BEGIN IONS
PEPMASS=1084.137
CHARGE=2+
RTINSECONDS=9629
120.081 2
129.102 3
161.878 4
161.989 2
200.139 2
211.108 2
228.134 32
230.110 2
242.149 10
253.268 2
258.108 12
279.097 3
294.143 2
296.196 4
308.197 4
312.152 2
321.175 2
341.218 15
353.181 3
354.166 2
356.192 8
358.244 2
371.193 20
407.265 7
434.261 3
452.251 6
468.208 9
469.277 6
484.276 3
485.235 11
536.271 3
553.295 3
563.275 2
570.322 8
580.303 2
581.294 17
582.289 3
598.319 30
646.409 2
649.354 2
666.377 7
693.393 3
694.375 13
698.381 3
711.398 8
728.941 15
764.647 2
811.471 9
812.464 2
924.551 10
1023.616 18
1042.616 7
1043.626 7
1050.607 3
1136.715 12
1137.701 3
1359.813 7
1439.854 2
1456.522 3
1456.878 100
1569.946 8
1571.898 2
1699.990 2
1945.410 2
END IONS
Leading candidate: LNLQEIPPLVYQLLVLSSK 99%
PTMs: none; Molecular formula: C102H171N23O28; Theoretical neutral mass: 2166.2664 Da; Share of listed intensity explained: 73%; Source protein: Fanconi anemia group I protein homolog (Fanci, Q8K368); Protein positions: 205-223; Taxon: Mus musculus; Stretches of unproven order: L1-N2, P8-V10, Y11-L13, L14-V15, S17-K19
Peak assignments: 1456.878 is y13, 228.134 is b2, 598.319 is b5, 371.193 is int. LQE, 581.294 is b5-NH3, 341.218 is b3, 728.941 is y13++, 694.375 is b6-NH3, 258.108 is int. QE, 485.235 is int. NLQE, 242.149 is int. LQ, 570.322 is a5, 1569.946 is y14, 711.398 is b6, 356.192 is int. NLQ, 1359.813 is y12, 407.265 is int. PPLV, 452.251 is b4-NH3, 469.277 is b4, 308.197 is int. IPP, 693.393 is b6-H2O, 698.381 is int. PPLVYQ, 353.181 is int. LQE-H2O, 1050.607 is y9, 484.276 is int. LQEI, 129.102 is y1-H2O, 434.261 is y4, 200.139 is a2, 580.303 is b5-H2O, 211.108 is b2-NH3, 1439.854 is y13-NH3, 646.409 is y6, 321.175 is y3

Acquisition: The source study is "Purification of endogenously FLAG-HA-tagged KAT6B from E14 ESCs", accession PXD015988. The sample is from Mus musculus. The sample: strain: E14 embryonic stem cells; material: nuclear extract; genotype: endogenous N-terminal FLAG-HA-tagged Kat6b; treatment: FLAG affinity purification, bait KAT6B; extract: anti-FLAG pull-down eluate, in-gel trypsin digest. Digestion was done with trypsin. How were the spectra acquired? On Orbitrap Fusion Lumos, using HCD.